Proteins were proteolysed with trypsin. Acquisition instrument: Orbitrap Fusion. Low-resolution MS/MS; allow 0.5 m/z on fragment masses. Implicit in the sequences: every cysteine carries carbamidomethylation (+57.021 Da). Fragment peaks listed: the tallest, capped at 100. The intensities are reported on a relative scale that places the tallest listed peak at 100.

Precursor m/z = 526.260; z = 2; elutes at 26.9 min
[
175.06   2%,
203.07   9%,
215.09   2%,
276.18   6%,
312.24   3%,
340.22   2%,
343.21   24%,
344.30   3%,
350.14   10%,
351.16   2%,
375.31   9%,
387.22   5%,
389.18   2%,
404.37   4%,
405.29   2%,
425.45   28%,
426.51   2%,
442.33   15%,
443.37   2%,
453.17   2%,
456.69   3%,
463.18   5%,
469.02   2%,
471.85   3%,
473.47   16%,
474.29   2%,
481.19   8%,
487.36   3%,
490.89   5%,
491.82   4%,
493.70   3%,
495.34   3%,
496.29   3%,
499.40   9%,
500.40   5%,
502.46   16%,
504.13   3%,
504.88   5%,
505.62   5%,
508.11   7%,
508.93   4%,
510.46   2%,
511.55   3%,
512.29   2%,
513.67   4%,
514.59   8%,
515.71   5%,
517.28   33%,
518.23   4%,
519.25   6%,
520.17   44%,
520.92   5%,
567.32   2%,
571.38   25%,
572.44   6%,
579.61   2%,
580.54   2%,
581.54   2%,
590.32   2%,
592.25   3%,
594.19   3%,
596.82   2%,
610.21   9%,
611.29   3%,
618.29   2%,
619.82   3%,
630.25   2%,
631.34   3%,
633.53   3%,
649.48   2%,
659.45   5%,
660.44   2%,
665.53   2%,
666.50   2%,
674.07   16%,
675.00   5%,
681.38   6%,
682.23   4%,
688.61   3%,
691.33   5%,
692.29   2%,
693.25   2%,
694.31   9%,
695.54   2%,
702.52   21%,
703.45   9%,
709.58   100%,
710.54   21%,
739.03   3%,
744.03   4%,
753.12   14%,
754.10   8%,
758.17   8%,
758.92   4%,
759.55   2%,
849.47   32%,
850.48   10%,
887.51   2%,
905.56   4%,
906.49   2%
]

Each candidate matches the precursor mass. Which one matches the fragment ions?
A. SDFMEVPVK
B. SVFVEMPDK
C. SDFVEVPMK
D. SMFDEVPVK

It is A, SDFMEVPVK. The number of matched b and y ions is 12 for A, 2 for B, 8 for C and 7 for D.

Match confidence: 99%
Explained peaks:
mz,ion
343.21,y3
442.33,y4
571.38,y5
702.52,y6
849.47,y7
425.45,y7(2+)
203.07,b2
350.14,b3
481.19,b4
610.21,b5
463.18,b4-18
592.25,b5-18
691.33,b6-18
517.28,precursor-18(2+)
351.16,b3+i
443.37,y4+i
572.44,y5+i
611.29,b5+i
692.29,b6-18+i
703.45,y6+i
850.48,y7+i